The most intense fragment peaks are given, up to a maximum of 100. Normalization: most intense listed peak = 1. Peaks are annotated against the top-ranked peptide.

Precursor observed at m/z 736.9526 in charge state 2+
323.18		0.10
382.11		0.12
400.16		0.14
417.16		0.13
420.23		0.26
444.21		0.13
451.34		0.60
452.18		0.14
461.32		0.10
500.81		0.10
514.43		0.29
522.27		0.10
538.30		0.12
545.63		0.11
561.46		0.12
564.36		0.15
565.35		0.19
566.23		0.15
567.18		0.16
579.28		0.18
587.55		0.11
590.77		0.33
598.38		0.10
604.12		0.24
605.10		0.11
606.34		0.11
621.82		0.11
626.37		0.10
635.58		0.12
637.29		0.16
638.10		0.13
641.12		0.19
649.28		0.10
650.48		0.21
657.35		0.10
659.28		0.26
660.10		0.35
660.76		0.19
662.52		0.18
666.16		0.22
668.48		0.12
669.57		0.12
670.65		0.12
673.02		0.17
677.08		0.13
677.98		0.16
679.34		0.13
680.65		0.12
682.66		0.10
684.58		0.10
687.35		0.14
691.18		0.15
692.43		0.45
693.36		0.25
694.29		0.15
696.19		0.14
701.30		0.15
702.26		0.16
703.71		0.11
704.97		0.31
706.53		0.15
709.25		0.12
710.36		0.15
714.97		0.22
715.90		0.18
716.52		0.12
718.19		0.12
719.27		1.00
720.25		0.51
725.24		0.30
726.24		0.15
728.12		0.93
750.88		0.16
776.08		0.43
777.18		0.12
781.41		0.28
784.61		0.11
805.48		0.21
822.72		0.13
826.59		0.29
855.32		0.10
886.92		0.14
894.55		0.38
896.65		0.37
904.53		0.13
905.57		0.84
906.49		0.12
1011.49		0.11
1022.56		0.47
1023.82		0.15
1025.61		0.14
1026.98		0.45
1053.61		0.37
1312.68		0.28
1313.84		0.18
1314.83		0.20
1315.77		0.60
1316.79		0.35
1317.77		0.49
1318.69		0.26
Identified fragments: 451.34: y1; 579.28: y2; 692.43: y3; 805.48: y4; 1053.61: y6; 420.23: b1; 567.18: b2; 668.48: b3; 781.41: b4; 894.55: b5; 1022.56: b6; 728.12: parent-H2O^2+; 452.18: y1 iso1; 693.36: y3 iso1
Assignment: [TMTpro]-DFTILQK[TMTpro]
Certainty: 99%
Also possible: -
Modified residues: a TMTpro tag on the N-terminus and a TMTpro tag on K7 | Calculated mass: 1471.8896 Da | Protein: Outer dense fiber protein 2 (ODF2, Q5BJF6) | Position in protein: 191-197 | Residues whose order the peaks leave open: none

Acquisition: The biological material was derived from Homo sapiens. The sample: strain: HEK293; material: streptavidin pulldown of cell lysate; extract: biotinylated proteins (BASU proximity labelling, streptavidin enrichment); mixed conditions: ZIKV sfRNA-BoxB or control RNA motif, Zika virus or mock infection. Proteins were digested with trypsin. The spectra come from Q Exactive HF, and fragmentation was by CID. Fragments were measured at unit resolution, so match them within 0.5 m/z.